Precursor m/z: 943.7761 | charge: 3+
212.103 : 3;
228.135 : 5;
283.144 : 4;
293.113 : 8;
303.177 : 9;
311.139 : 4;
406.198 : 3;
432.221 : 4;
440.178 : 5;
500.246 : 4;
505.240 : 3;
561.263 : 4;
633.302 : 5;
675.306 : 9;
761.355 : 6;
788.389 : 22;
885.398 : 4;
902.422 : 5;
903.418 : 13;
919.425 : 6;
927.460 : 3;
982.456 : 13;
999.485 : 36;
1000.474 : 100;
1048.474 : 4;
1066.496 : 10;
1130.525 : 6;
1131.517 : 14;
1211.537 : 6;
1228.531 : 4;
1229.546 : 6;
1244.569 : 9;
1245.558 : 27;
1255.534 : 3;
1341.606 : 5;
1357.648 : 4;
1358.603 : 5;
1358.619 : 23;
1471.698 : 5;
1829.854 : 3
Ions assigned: 303.177 y2 +QR | 432.221 y3 +E | 561.263 y4 +E | 675.306 y5 +N | 788.389 y6 +L | 902.422 y7 +N | 999.485 y8 +P | 500.246 y8 2+ | 1130.525 y9 +M | 1245.558 y10 +N(deam) | 505.240 b4 | 633.302 b5 +Q | 761.355 b6 +Q | 919.425 b8 +SA | 1066.496 b9 +F | 1229.546 b10 +Y | 1358.603 b11 +E | 1471.698 b12 +I | 885.398 y7-NH3 | 982.456 y8-NH3 | 1228.531 y10-NH3 | 1048.474 b9-H2O | 1211.537 b10-H2O | 212.103 internal-PN | 228.135 internal-NL | 283.144 internal-FY-CO | 293.113 internal-YE | 311.139 internal-FY | 406.198 internal-YEI | 440.178 internal-FYE
Leading candidate: FNKDQQSAFYEILN(deam)MPNLNEEQR, probability 55%; alternatively FNKDQQSAFYEILNMPNLNEEQR picked at isotope +1, probability 25%; alternatively FNKDQQSAFYEILNMPN(deam)LNEEQR, probability 20%
Protein: Immunoglobulin G-binding protein A (spa, P38507); Species: Staphylococcus aureus; Precursor neutral mass: 2828.306 Da

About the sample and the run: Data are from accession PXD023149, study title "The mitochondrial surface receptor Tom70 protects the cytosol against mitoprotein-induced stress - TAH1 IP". Species of origin: Saccharomyces cerevisiae. Sample details: material: cell lysate; extract: GFP-Trap immunoprecipitate. Digested with trypsin. MS used: Q Exactive HF. Fragment peaks have been charge-reduced to 1+ wherever their charge could be determined.